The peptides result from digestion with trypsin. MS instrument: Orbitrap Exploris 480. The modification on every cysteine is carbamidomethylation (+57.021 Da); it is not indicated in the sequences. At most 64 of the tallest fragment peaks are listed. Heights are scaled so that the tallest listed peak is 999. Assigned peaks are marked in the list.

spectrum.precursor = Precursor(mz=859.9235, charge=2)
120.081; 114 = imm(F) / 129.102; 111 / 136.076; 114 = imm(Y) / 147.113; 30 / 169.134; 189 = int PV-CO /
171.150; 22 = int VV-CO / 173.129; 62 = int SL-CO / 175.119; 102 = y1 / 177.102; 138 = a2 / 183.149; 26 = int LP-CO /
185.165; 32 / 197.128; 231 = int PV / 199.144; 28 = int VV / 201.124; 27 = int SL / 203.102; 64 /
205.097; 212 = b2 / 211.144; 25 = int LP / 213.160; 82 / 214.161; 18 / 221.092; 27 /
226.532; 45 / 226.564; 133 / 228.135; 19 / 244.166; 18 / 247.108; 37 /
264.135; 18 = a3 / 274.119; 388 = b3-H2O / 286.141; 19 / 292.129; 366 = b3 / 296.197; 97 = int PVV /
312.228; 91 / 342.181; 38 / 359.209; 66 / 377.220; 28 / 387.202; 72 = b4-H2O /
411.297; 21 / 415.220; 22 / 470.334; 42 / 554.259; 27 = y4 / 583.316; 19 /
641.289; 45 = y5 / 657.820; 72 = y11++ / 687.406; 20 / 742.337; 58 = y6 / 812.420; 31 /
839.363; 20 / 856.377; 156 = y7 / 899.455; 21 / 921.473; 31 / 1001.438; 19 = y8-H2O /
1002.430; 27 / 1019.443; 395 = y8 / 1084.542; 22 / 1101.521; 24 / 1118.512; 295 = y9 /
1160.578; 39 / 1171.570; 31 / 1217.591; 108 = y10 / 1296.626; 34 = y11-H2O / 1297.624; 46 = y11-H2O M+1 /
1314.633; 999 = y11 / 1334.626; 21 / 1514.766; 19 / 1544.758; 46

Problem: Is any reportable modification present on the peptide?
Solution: Nope.

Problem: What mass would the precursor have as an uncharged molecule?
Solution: Using (m/z − 1.00728) × 2, the mass is 1717.832 Da.

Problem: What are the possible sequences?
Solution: GFSLPVVYNTSSYER, secure

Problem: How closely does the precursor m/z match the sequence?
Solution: Theoretical m/z 859.9229; mass error +0.8 ppm.

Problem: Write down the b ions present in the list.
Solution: b2 and b3.